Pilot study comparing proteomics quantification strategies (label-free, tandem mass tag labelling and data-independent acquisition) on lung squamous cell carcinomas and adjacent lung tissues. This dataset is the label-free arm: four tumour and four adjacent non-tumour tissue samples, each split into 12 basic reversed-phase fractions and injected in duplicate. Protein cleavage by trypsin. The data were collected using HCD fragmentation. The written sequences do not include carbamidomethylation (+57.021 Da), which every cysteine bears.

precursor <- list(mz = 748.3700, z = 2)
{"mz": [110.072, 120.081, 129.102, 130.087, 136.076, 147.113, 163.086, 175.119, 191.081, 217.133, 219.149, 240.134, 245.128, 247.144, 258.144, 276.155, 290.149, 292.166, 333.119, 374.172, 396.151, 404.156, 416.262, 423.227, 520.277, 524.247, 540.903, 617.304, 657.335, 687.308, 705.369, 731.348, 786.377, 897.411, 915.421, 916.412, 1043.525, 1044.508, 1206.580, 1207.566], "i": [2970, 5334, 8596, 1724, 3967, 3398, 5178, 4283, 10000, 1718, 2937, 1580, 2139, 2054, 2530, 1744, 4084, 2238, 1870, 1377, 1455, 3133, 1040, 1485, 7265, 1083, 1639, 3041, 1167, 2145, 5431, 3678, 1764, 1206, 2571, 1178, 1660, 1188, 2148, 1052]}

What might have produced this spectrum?
  [+43.0058]-FVYKEEHPFEK (90%)

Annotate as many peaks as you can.
191.081 -> b1, 129.102 -> y1-H2O, 520.277 -> y4, 120.081 -> imm. F, 163.086 -> a1, 290.149 -> b2, 136.076 -> imm. Y, 147.113 -> y1, 110.072 -> imm. H, 915.421 -> y7, 258.144 -> y2-H2O, 292.166 -> int(YK), 1206.580 -> y9, 245.128 -> int(PF), 786.377 -> y6, 276.155 -> y2, 130.087 -> y1-NH3, 217.133 -> int(PF-CO), 1043.525 -> y8, 423.227 -> y3, 396.151 -> int(EEH), 374.172 -> int(PFE), 897.411 -> y7-H2O, 657.335 -> y5, 524.247 -> int(KEEH)

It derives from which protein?
Gamma-aminobutyric acid receptor-associated protein (GABARAP, O95166), residues 3 to 13.

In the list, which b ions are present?
b1 and b2.